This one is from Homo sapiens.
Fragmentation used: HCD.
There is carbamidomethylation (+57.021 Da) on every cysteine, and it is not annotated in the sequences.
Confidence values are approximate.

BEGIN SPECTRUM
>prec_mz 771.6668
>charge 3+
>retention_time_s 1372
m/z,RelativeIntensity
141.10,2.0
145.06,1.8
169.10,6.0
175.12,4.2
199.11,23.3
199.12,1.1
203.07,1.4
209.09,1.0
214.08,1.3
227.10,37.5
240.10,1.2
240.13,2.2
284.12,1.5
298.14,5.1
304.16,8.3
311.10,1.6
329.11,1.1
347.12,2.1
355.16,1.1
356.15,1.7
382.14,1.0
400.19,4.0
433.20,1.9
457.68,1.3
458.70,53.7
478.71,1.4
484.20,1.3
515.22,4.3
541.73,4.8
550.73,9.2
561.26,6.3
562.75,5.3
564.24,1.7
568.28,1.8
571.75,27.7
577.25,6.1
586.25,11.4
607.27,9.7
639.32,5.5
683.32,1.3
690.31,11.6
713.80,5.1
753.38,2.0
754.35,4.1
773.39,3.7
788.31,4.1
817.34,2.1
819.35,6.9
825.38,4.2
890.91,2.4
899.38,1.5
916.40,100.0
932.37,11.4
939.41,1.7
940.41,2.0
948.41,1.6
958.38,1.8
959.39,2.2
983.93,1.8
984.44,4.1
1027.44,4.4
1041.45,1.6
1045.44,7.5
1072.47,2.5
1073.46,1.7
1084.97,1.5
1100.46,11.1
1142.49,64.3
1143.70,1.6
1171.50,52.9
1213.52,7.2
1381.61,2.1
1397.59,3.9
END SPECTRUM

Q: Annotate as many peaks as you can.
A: 141.10: int. PA-CO | 145.06: b(2) | 169.10: int. PA | 175.12: y(1) | 199.11: int. PE-CO | 203.07: int. SD | 209.09: int. PE-H2O | 214.08: b(3)-H2O | 227.10: int. PE | 240.13: int. PAA | 284.12: int. DPA | 298.14: int. APE | 304.16: y(2) | 329.11: b(4)-H2O | 347.12: b(4) | 355.16: int. DPAA | 356.15: int. EPE | 400.19: int. DQR | 433.20: y(3) | 457.68: b(9)-H2O^2 | 458.70: y(7)^2 | 484.20: int. PEEQ | 515.22: b(10)^2 | 541.73: b(11)-H2O^2 | 550.73: b(11)^2 | 561.26: y(4) | 562.75: y(9)-H2O^2 | 571.75: y(9)^2 | 577.25: b(12)-H2O^2 | 586.25: b(12)^2 | 607.27: y(10)^2 | 690.31: y(5) | 817.34: b(8) | 819.35: y(6) | 890.91: y(15)^2 | 899.38: y(7)-NH3 | 916.40: y(7) | 932.37: b(9) | 939.41: y(16)-H2O^2 | 948.41: y(16)^2 | 983.93: y(17)^2 | 984.44: y(17)^2 13C | 1027.44: y(8)-H2O | 1041.45: y(18)^2 | 1045.44: y(8) | 1072.47: a(11) | 1084.97: y(19)^2 | 1100.46: b(11) | 1142.49: y(9) | 1171.50: b(12) | 1213.52: y(10) | 1381.61: y(12) | 1397.59: b(14)

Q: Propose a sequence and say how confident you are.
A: GSSDADQRDPAAPEPEEQEER
Reliability: 99%

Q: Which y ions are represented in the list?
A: y1, y2, y3, y4, y5, y6, y7, y8, y9, y10, y12, y15, y16, y17, y18 and y19.

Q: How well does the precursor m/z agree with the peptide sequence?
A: Since the calculated m/z is 771.6669, the error works out to -0.1 ppm.